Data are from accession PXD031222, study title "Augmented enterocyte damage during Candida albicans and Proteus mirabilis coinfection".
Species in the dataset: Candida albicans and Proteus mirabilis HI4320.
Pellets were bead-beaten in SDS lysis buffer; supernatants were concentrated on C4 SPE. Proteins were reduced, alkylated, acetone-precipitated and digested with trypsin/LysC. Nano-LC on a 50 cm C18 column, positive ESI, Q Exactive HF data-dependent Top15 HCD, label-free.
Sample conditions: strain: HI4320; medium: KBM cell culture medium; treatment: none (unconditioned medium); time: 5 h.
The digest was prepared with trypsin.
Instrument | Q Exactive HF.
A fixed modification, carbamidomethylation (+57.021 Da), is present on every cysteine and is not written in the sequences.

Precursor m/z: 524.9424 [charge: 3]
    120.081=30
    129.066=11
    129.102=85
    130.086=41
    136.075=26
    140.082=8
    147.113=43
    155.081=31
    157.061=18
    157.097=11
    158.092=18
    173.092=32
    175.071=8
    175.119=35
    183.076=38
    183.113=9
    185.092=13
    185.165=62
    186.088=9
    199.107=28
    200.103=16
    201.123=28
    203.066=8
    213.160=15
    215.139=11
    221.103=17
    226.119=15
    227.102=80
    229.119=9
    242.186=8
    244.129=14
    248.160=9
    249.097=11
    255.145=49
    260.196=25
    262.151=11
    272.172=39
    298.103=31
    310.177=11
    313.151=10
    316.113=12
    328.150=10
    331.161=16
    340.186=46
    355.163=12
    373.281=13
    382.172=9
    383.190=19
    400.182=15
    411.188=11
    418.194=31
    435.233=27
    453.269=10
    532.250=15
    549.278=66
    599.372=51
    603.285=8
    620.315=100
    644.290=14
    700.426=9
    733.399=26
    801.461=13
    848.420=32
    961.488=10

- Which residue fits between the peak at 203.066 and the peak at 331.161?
  The gap comes to 128.095. The residue that fits is lysine (K), residue mass 128.095.

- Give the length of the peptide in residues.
  It contains 14 residues.

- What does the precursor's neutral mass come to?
  In daltons, 1571.805, from (m/z − 1.00728) × 3.

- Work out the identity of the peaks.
  147.11 → y1 +K
260.20 → y2 +L
373.28 → y3 +I
599.37 → y5 +PE
700.43 → y6 +T
801.46 → y7 +T
203.07 → b2 +SD
331.16 → b3 +K
418.19 → b4 +S
644.29 → b6 +PE
129.10 → y1-18
130.09 → y1-17
242.19 → y2-18
313.15 → b3-18
400.18 → b4-18
175.07 → a2

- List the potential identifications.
  - SDKSPEQTTPEILK	99%
Looks chimeric with: EADLANYPR (2+, m/z 524.76): y1 175.12, y2 272.17, b3 316.11, y3 435.23, y4 549.28, y5 620.32, y6 733.40, y7 848.42